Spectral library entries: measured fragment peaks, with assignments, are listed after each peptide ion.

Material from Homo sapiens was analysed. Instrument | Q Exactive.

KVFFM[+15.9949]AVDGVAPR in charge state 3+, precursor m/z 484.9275
[101.11,8%] <a1>
[102.09,15%]
[104.41,7%]
[110.07,14%]
[110.23,8%]
[115.27,7%]
[120.08,23%] <immonium F>
[125.87,7%]
[127.68,7%]
[129.10,30%]
[136.08,14%]
[137.41,7%]
[137.65,7%]
[143.12,7%]
[147.98,7%]
[158.96,15%]
[159.09,9%]
[173.13,23%]
[175.12,27%] <y1>
[183.41,10%]
[201.12,10%]
[216.91,9%]
[226.12,9%]
[255.14,10%] <y2-NH3>
[272.12,13%] <internal VDG>
[272.17,21%] <y2>
[299.25,8%]
[316.59,8%]
[335.17,29%] <b5²⁺>
[341.11,7%]
[343.17,9%]
[343.21,46%] <y3>
[399.33,8%]
[452.24,23%]
[474.30,12%]
[499.30,60%] <y5>
[522.31,37%] <b4>
[573.37,10%]
[589.31,11%]
[605.34,8%] <b5-CH4SO>
[614.32,100%] <y6>
[653.41,9%]
[669.34,21%] <b5>
[676.38,10%] <b6-CH4SO>
[740.38,14%] <b6>
[754.48,9%]
Estimated probability: 0.99